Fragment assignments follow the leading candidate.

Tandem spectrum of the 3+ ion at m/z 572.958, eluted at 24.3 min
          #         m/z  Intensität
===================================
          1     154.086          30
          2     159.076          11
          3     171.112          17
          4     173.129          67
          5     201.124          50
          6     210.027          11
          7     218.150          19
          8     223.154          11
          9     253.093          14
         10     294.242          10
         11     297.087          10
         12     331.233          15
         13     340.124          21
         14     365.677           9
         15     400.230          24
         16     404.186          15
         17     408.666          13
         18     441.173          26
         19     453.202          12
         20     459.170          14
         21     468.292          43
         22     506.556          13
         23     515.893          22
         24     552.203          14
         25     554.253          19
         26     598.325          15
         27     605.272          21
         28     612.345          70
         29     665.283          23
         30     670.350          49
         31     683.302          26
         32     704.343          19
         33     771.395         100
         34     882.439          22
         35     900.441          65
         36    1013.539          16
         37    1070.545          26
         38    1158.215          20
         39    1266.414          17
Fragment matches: y2 +AK 218.150 | y3 +I 331.233 | y4 +H 468.292 | y6 +SD 670.350 | y7 +T 771.395 | y8 +E 900.441 | y10 +GL 1070.545 | b7 704.343 | y2-NH3 201.124 | int SA 159.076 | int GL 171.112 | int DH 253.093 | int SDH 340.124 | int TSDH 441.173
Possible identities:
1. VKSATC(cam)GLETSDHIAK - 99%
Chemical formula: C71H121N21O26S | Matched intensity: 48% | Backbone bonds with an ion: 8 of 15 | Protein match: Leucine-rich repeat-containing protein DDB_G0290503 isoform X1 (LOC106569441, A0ABM3CUI0) | Protein positions: 125-140 | Organism: Salmo salar | Order taken from the database: V1-C6, S11-D12, A15-K16

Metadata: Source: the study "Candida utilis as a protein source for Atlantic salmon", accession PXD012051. Material from Salmo salar was analysed. Experimental condition: material: blood plasma. Proteolytic enzyme: trypsin. Spectra were acquired on Q Exactive.